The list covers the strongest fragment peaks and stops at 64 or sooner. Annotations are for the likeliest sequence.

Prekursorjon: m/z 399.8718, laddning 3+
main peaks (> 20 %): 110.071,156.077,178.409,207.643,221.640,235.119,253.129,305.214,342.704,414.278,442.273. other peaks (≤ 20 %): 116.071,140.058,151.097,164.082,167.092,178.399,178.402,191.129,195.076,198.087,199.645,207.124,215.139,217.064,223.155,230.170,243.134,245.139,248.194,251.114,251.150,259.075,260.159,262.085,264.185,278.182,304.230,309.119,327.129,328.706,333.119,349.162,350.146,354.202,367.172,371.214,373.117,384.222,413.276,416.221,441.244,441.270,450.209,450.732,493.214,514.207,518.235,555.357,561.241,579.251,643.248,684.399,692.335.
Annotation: y1 at 156.08, y2 at 253.13, y3 at 367.17, y4 at 514.21, y5 at 643.25, b1 at 442.27, b1^2 at 221.64, b2 at 555.36, b2^2 at 278.18, b3 at 684.40, b3^2 at 342.70, b4^2 at 416.22, y2-H2O at 235.12, y3-H2O at 349.16, y3-NH3 at 350.15, y4-CH4SO at 450.21, y5-CH4SO at 579.25, y6-CH4SO at 692.34, a1 at 414.28, int(LE-CO) at 215.14, int(LE) at 243.13, int(M[Oxidation]N) at 262.09, imm(H) at 110.07, cleaved tag at 305.21
Leading candidate: [TMTpro]-HLEM[Oxidation]NPH (confidence 0.99)
Modifications: a TMTpro tag on the N-terminus and oxidation on M4 | Formula: C45[13C]7H81N13[15N]2O15S | Matched intensity: 63% | From protein: ATP-dependent RNA helicase A (DHX9, Q08211) | Location: 669-675 | Taxon: Homo sapiens | Measured neutral mass: 1196.594 Da | Specificity: one end was not made by the enzyme | Residues the ladder does not order: none

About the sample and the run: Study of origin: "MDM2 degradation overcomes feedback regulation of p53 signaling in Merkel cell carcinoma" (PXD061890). The sample material stems from Homo sapiens. Digestion of the proteins employed trypsin. Mass spectrometer: Orbitrap Fusion Lumos. Fragmentation method: HCD.